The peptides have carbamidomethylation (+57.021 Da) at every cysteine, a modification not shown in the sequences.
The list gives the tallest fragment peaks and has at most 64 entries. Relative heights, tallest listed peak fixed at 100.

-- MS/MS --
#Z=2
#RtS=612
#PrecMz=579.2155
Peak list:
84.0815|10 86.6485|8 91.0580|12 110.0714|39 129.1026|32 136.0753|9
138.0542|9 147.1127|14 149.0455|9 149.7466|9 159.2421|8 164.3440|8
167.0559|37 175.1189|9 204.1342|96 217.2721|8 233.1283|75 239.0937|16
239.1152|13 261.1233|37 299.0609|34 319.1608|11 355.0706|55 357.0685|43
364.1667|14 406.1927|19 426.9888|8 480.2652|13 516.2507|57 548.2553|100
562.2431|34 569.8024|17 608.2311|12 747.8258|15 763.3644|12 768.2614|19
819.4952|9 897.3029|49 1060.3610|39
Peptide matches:
- PYECDECGK 0.80
- PYECEDCGK 0.10
Neutral mass: 1156.416 Da
Assigned peaks, assuming the first: y1 at 147.1127, y2 at 204.1342, y3 at 364.1667, y5 at 608.2311, y6 at 768.2614, y7 at 897.3029, y8 at 1060.3610, b2 at 261.1233, y1-H2O at 129.1026, a2 at 233.1283, Imm-K-NH3 at 84.0815, Imm-Y at 136.0753

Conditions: The sample was prepared from Homo sapiens. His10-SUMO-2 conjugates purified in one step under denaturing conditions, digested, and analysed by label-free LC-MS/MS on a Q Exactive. Sample details: strain: U2OS; extract: His10-SUMO-2 conjugate purification (denaturing). The digest was prepared with trypsin. For these spectra the fragmentation method was HCD.